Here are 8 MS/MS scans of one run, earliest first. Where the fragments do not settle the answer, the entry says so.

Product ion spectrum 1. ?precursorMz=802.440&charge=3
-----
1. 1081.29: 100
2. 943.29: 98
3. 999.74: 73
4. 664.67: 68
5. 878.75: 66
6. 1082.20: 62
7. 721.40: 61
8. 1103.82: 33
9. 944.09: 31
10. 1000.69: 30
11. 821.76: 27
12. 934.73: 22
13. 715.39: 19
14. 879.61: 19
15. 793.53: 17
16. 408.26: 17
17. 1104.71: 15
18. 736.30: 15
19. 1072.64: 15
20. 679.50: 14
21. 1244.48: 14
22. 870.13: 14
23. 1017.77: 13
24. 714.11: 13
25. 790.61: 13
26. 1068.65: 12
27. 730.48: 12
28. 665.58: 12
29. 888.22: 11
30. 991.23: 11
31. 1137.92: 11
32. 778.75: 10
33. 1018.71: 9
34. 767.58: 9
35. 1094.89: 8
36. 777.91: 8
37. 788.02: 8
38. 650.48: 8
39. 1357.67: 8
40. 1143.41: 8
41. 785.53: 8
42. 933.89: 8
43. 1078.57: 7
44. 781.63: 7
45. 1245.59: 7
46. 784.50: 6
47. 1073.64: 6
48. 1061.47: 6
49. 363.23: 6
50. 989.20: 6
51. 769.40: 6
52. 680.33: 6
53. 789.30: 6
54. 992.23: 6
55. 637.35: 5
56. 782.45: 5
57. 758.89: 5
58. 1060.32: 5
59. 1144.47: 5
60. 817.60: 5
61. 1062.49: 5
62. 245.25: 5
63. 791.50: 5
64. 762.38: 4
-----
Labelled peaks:
ion	m/z
y7	817.60
y12^2+	664.67
y13^2+	714.11
y14^2+	777.91
y15^2+	821.76
y16^2+	878.75
y17^2+	943.29
y18^2+	999.74
y19^2+	1081.29
y19^3+	721.40
y20^2+	1137.92
y20^3+	758.89
b2	245.25
b3	408.26
b5	650.48
b9	1078.57
b9-NH3	1061.47
a6	736.30
b9-NH3 isotope	1062.49
Peptide: MLYLENSQVPTALKETEVLVK
Estimated probability: 0.99
Not ruled out: nothing close
Modified residues: none
Explained intensity: 52%
Order taken from the database: P10-K14, E15-K21

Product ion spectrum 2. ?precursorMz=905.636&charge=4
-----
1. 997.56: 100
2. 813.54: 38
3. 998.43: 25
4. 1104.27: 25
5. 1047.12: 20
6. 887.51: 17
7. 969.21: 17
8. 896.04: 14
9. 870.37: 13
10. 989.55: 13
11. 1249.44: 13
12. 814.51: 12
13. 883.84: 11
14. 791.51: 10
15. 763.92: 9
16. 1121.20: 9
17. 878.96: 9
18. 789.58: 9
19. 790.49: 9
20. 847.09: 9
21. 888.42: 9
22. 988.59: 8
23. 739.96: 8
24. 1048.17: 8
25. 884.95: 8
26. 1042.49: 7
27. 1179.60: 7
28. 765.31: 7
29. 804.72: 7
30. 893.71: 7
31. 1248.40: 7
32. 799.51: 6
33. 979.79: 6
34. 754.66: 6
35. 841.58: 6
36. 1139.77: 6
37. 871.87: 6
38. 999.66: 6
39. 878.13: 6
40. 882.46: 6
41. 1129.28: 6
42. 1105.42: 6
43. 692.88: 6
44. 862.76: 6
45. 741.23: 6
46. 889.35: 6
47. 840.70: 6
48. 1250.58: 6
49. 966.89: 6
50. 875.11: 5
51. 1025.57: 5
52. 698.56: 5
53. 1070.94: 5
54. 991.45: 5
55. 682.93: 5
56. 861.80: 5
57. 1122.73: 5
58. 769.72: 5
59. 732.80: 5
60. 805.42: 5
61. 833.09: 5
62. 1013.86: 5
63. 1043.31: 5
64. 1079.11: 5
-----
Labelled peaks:
ion	m/z
y10	1179.60
y13^2+	739.96
y14^2+	789.58
y15^2+	847.09
y17^2+	969.21
y18^2+	997.56
y19^2+	1047.12
y20^2+	1104.27
b11	1249.44
b13^2+	763.92
b14^2+	813.54
y18-H2O^2+	988.59
Peptide: SEGDFDHWFGAYNVGEDDVNNASPEEAEAYRK picked at isotope +1
Estimated probability: 0.75
Not ruled out: SEGDFDHWFGAYN(deam)VGEDDVNNASPEEAEAYRK, probability 0.05
The extra dalton could be deamidation or an isotope peak.

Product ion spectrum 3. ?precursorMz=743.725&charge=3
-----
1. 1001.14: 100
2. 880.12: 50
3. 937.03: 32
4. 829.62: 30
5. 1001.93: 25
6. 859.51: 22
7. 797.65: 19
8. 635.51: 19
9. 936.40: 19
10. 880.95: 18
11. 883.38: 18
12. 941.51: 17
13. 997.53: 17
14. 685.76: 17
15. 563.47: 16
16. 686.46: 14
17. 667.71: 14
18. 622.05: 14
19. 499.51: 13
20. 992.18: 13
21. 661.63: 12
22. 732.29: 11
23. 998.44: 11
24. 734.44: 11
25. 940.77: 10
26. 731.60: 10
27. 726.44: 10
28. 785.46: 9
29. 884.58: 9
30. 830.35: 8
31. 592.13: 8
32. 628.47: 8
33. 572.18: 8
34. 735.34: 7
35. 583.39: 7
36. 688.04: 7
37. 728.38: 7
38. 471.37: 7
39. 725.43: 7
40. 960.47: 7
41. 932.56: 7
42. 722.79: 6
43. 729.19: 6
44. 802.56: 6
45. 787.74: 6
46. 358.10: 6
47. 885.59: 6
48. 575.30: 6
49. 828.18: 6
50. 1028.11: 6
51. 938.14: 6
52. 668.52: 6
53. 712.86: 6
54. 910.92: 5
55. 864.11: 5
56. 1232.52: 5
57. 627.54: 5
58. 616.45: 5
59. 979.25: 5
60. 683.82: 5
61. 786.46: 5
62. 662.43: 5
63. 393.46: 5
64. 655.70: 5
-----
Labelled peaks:
ion	m/z
y4	575.30
y6	785.46
y6^2+	393.46
y8	997.53
y8^2+	499.51
y9^2+	563.47
y10^2+	592.13
y11^2+	635.51
y12^2+	685.76
y14^2+	829.62
y15^2+	880.12
y16^2+	936.40
y17^2+	1001.14
y17^3+	667.71
b3	358.10
b4	471.37
b5	572.18
b7	859.51
b8	960.47
b11	1232.52
b13^2+	722.79
b15^2+	828.18
b18^2+	1028.11
y7-NH3	883.38
y17-H2O^2+	992.18
b6-H2O	728.38
y6 isotope	786.46
y8 isotope	998.44
Peptide: DIELTC(pam)ITSGKPDPIITWR
Estimated probability: 0.75
Not ruled out: nothing close

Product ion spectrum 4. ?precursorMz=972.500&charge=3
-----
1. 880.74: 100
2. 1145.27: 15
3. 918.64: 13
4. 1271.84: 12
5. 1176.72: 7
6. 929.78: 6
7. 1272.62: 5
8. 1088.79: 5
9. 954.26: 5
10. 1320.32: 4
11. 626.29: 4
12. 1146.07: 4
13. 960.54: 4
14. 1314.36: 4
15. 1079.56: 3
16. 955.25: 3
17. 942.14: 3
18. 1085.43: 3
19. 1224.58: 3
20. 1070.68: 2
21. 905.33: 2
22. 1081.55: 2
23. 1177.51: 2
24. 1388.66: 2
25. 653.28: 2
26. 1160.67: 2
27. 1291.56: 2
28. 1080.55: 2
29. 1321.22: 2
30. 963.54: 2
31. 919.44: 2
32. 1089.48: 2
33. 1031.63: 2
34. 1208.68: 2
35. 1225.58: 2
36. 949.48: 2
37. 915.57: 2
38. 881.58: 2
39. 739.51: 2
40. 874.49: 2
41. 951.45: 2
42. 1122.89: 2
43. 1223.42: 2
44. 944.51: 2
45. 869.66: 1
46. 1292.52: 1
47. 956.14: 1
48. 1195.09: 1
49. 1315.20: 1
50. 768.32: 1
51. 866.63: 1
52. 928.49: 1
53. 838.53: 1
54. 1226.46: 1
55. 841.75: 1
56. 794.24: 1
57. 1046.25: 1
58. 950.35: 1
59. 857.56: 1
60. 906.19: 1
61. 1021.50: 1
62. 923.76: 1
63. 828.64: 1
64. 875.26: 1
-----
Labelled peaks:
ion	m/z
y18^2+	918.64
y21^2+	1088.79
y22^2+	1145.27
y25^2+	1271.84
y26^2+	1320.32
y26^3+	880.74
b7	626.29
b11	1079.56
b12	1176.72
b27^2+	1314.36
b11 isotope	1080.55
Peptide: AGFPPGVINILPGPGSSIGQAMSEHPDIR picked at isotope +1
Estimated probability: 0.75
Not ruled out: AGFPPGVIN(deam)ILPGPGSSIGQAMSEHPDIR, probability 0.15
The extra dalton could be deamidation or an isotope peak.

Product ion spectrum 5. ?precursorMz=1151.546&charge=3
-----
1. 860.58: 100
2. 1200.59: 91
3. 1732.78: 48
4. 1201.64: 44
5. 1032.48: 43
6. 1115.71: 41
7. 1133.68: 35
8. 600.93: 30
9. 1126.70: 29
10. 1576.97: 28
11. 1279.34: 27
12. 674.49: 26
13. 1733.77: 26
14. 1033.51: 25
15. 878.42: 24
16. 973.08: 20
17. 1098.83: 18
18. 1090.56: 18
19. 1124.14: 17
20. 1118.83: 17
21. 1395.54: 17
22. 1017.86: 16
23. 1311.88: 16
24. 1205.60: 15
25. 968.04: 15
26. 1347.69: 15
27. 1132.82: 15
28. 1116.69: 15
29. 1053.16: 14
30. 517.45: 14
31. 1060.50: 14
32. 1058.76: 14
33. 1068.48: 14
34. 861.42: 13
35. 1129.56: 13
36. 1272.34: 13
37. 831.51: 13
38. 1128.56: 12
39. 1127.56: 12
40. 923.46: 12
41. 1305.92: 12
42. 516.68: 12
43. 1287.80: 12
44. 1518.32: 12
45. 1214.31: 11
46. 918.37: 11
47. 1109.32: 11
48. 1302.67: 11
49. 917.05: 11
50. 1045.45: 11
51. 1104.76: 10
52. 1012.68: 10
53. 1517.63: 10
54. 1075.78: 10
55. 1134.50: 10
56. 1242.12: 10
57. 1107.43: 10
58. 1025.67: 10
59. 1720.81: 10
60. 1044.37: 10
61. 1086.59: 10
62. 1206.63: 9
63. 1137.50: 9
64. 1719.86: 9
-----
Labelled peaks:
ion	m/z
y9	1032.48
y11	1200.59
y11^2+	600.93
y12	1347.69
y12^2+	674.49
y16	1719.86
y16^2+	860.58
y17^2+	917.05
y20^2+	1075.78
y23^2+	1214.31
y30^2+	1576.97
b13	1302.67
b17	1732.78
b21^2+	1053.16
b22^2+	1126.70
y7 or b9	878.42
y24^2+ or b26^2+	1287.80
y9 isotope	1033.51
y11 isotope	1201.64
y16 isotope	1720.81
b17 isotope	1733.77
Peptide: NNAPPPETGFGGYTSEIPFGAFPAPGPYDSQLR picked at isotope +1
Estimated probability: 0.90
Not ruled out: nothing close
Modified residues: none
Explained intensity: 50%
Order taken from the database: N1-A3, P4-F10, G11-Y13, T14-E16, P18-A21, P23-A24, P25-R33

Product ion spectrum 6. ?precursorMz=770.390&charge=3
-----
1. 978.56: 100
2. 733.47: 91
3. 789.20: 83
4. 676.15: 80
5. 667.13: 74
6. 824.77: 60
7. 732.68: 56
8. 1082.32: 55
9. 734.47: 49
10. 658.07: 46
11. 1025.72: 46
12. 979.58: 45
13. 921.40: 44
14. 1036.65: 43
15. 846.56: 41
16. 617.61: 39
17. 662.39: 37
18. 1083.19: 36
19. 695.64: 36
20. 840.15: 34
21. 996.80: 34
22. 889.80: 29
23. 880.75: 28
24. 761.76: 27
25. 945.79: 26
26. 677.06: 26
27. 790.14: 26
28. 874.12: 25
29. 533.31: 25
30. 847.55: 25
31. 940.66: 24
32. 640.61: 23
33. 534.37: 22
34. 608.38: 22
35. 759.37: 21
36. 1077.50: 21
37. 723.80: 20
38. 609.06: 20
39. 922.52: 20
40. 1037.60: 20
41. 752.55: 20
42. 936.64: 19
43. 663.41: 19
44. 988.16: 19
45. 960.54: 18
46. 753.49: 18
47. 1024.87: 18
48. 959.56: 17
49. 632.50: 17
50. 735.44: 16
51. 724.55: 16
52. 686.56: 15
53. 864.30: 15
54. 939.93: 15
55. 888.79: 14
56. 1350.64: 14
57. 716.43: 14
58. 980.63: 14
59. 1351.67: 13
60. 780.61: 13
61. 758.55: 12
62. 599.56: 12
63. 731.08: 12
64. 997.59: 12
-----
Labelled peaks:
ion	m/z
y5	662.39
y6	733.47
y7	846.56
y8	959.56
b14^2+	640.61
b15	1350.64
b15^2+	676.15
b16^2+	732.68
b17^2+	789.20
b18^2+	824.77
b19^2+	888.79
b20^2+	945.79
b22^2+	1082.32
y6-NH3	716.43
b15-H2O^2+	667.13
b20-H2O^2+	936.64
y20^2+ or b21^2+	1025.72
y5 isotope	663.41
y6 isotope	734.47
y7 isotope	847.55
b15 isotope	1351.67
Peptide: SN(deam)GGFYLGSIGGPAAILAQNC(cam)IK
Estimated probability: 0.70
Not ruled out: nothing close

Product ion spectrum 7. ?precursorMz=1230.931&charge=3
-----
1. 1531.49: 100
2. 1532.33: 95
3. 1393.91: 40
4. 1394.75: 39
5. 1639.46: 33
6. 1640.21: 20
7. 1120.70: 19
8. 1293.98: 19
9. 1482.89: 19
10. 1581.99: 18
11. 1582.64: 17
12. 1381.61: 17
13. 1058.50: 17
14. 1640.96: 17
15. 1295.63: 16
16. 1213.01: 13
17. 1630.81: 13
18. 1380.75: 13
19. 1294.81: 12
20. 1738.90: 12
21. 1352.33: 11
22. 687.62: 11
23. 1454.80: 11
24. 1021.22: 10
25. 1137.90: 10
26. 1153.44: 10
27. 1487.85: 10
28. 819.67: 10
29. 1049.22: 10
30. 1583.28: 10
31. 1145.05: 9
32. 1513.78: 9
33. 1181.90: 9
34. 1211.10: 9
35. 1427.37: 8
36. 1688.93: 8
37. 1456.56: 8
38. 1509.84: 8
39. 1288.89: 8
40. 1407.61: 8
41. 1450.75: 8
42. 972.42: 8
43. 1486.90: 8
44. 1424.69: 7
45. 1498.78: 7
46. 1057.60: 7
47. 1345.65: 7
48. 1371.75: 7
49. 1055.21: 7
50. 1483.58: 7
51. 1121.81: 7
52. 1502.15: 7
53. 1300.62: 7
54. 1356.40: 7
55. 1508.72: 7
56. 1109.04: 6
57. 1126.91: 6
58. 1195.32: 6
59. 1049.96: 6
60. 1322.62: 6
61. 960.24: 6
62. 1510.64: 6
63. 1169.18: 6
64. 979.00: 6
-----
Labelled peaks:
ion	m/z
y8	1057.60
y12	1508.72
y15^2+	972.42
y18^2+	1137.90
y22^2+	1352.33
y23^2+	1380.75
y25^2+	1482.89
y26^2+	1531.49
y27^2+	1581.99
y28^2+	1639.46
y29^2+	1688.93
y23-H2O^2+	1371.75
y16-H2O^2+ or y26^3+	1021.22
Peptide: LTVVDTPGFGDSLNSQDC(cam)FKPIIQYIDSQFER picked at isotope +1
Estimated probability: 0.70
Not ruled out: LTVVDTPGFGDSLNSQDC(cam)FKPIIQYIDSQ(deam)FER, probability 0.05

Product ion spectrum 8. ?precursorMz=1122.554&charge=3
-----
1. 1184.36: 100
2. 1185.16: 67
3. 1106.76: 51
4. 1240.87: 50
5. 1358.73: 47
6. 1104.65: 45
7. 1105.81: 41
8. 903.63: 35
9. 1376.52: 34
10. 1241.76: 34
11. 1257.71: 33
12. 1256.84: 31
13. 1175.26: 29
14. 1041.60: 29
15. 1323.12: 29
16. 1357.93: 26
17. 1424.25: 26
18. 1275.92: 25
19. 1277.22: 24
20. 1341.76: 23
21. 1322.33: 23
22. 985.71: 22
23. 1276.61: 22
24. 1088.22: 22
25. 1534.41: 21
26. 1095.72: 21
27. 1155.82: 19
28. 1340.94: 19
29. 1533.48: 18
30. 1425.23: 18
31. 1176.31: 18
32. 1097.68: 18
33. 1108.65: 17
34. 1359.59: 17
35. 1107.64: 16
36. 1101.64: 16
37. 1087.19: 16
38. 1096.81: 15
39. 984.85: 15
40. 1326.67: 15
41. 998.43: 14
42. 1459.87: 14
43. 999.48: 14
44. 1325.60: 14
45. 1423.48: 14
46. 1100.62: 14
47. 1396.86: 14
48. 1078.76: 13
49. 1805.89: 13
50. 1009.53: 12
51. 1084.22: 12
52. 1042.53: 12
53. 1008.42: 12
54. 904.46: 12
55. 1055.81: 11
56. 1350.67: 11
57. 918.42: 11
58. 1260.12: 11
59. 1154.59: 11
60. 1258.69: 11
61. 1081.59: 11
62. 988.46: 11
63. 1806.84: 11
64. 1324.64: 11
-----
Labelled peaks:
ion	m/z
y8	918.42
y17	1805.89
y17^2+	903.63
y18^2+	984.85
y19^2+	1041.60
y21^2+	1155.82
y22^2+	1184.36
y23^2+	1240.87
y24^2+	1276.61
y25^2+	1340.94
y26^2+	1376.52
y29^2+	1533.48
b9	998.43
b11	1154.59
b13	1396.86
y17 isotope	1806.84
Peptide: WLGEQAEALGVEIYPGYAASEVLFHEDGSVK picked at isotope +1
Estimated probability: 0.90
Not ruled out: nothing close
Modified residues: none
Explained intensity: 29%
Order taken from the database: W1-L2, G3-Q5, P15-L23, F24-K31

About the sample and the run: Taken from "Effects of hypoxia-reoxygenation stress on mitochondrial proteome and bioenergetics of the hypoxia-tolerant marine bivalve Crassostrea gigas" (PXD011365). Organism: Magallana gigas. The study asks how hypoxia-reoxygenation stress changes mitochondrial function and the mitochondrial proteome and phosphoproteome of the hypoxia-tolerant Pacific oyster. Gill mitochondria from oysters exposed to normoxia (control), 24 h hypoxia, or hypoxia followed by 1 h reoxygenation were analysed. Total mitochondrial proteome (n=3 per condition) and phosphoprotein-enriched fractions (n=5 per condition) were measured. Sample conditions: material: gill mitochondria; extract: phosphoprotein-enriched mitochondrial proteins. Digestion: trypsin. Which fragmentation method? CID. Low-resolution MS/MS; allow 0.5 m/z on fragment masses.